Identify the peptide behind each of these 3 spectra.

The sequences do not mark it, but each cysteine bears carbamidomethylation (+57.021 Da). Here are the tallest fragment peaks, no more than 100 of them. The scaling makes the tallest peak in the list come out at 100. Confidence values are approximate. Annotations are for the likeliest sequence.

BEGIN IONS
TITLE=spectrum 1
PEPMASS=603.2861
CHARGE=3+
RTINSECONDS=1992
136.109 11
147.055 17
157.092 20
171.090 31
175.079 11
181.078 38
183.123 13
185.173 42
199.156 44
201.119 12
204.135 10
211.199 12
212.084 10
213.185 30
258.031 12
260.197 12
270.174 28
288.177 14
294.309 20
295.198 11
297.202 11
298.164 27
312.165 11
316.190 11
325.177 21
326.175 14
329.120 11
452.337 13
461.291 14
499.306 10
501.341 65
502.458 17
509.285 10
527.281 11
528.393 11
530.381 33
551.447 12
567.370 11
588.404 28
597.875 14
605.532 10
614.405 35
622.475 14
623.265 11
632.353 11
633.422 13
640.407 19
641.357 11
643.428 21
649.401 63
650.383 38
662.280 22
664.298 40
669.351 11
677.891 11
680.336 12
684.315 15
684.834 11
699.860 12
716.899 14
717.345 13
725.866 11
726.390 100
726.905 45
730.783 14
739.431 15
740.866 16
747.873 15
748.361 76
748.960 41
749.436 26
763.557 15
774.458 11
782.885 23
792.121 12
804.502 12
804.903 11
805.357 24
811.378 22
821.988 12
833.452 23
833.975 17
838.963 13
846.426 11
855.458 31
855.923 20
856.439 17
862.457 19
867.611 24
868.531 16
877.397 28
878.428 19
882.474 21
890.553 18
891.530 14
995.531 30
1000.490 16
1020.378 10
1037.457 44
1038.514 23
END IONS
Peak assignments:
260.197,y(2) +LK
748.361,y(6)
877.397,y(7) +E
1037.457,y(8) +C
316.190,b(3) +TTL
527.281,b(5) +PN
1020.378,y(8)-NH3
509.285,b(5)-H2O
Sequence: TTLPNLMCEDNCVLK [0.90]
Matched intensity: 10%
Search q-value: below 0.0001
Species: Nitrosopumilus maritimus
Neutral mass: 1806.836 Da

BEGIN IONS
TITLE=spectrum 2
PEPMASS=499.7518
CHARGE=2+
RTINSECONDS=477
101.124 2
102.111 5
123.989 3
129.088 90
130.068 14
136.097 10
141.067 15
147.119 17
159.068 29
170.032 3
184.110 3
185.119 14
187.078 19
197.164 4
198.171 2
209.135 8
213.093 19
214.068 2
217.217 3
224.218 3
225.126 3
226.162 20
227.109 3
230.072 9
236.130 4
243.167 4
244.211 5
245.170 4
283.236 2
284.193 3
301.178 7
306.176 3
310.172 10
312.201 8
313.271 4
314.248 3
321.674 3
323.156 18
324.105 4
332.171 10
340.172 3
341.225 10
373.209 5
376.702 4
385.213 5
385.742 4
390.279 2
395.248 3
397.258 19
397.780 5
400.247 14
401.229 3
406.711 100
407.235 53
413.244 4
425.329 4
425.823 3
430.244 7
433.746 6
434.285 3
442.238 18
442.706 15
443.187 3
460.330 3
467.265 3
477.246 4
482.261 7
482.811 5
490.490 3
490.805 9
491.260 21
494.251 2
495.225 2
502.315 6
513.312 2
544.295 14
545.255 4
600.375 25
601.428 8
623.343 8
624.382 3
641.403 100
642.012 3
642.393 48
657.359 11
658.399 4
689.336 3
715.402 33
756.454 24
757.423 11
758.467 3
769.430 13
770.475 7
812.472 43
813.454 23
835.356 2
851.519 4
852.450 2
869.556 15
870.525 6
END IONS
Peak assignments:
310.172,y(2) +YK
544.295,y(4) +FS
769.430,y(6) +KP
385.213,y(6)(2+)
442.238,y(7)(2+) +N
230.072,b(2) +DN
689.336,b(6)
623.343,y(5)-H2O
376.702,y(6)-NH3(2+)
340.172,b(3)-H2O
835.356,b(7)-NH3
Sequence: DNKPFSYK [0.90]
Matched intensity: 8%
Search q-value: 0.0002
Species: Nitrosopumilus maritimus
Neutral mass: 997.489 Da

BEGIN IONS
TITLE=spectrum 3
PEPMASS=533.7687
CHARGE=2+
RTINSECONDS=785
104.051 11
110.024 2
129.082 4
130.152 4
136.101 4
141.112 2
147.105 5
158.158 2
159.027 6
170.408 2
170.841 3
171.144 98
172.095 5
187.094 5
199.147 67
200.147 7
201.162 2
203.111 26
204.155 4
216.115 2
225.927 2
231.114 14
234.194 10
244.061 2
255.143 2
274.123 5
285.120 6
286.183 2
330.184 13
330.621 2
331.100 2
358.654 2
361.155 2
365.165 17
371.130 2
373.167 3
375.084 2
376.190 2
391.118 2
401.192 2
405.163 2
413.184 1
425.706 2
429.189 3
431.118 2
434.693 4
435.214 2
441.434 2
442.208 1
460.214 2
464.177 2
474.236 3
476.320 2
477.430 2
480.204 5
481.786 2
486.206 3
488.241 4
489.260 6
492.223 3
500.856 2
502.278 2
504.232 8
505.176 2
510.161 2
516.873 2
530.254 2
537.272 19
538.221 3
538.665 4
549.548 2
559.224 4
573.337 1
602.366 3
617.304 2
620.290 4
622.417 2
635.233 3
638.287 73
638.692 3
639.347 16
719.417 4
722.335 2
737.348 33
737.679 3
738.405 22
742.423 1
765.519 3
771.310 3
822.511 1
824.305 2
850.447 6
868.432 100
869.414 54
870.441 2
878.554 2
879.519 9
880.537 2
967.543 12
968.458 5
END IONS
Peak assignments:
480.204,y(4)
638.287,y(6) +TG
737.348,y(7) +V
434.693,y(8)(2+) +M
199.147,b(2) +VV
330.184,b(3) +M
620.290,y(6)-H2O
425.706,y(8)-H2O(2+)
171.144,a(2)
373.167,internal VTGD
104.051,imm M
200.147,b(2) iso1
Sequence: VVMVTGDMSK [0.90]
Matched intensity: 39%
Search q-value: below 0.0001
Species: Nitrosopumilus maritimus
Neutral mass: 1065.523 Da

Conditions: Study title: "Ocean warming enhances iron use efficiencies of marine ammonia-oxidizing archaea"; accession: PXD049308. Derived from Nitrosopumilus maritimus SCM1. Protein digestion was performed with trypsin. The spectra were recorded on Orbitrap Fusion.